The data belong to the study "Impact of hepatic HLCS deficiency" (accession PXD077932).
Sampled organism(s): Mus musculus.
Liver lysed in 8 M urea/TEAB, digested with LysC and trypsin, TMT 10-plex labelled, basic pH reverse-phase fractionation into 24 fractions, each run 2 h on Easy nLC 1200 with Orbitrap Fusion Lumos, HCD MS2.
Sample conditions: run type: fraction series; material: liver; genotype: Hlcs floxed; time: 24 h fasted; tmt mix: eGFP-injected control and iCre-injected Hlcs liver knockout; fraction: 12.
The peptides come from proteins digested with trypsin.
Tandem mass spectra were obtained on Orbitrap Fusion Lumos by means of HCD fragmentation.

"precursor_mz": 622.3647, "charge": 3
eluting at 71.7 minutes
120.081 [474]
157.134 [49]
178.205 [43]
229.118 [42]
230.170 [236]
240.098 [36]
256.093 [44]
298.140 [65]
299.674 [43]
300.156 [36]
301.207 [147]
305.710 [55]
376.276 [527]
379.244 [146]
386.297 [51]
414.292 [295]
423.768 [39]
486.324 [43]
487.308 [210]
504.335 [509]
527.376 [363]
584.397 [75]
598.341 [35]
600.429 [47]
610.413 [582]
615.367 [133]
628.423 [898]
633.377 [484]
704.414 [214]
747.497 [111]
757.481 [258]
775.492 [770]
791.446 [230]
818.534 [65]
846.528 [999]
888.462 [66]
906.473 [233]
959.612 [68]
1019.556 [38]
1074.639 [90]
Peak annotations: 376.276 [y1+], 504.335 [y2+], 633.377 [y3+], 704.414 [y4+], 791.446 [y5+], 906.473 [y6+], 1019.556 [y7+], 301.207 [b1+], 414.292 [b2+], 527.376 [b3+], 628.423 [b4+], 775.492 [b5+], 846.528 [b6+], 959.612 [b7+], 1074.639 [b8+], 486.324 [y2-H2O+], 487.308 [y2-NH3+], 615.367 [y3-H2O+], 888.462 [y6-H2O+], 610.413 [b4-H2O+], 757.481 [b5-H2O+], 386.297 [a2+], 600.429 [a4+], 747.497 [a5+], 818.534 [a6+], 229.118 [internal LD], 300.156 [internal ALD], 120.081 [imm F], 230.170 [tag ion]
Plausible peptides:
1. [TMT6plex]-AILTFALDSAEQK[TMT6plex] - 0.99
Molecular formula: C79[13C]8H143N17[15N]2O25
Monoisotopic mass: 1864.0712 Da
Precursor error: +0.6 ppm
Matched intensity: 93%
Backbone bonds with an ion: 12 of 12
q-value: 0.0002
Measured neutral mass: 1864.072 Da
Residues whose order the peaks leave open: none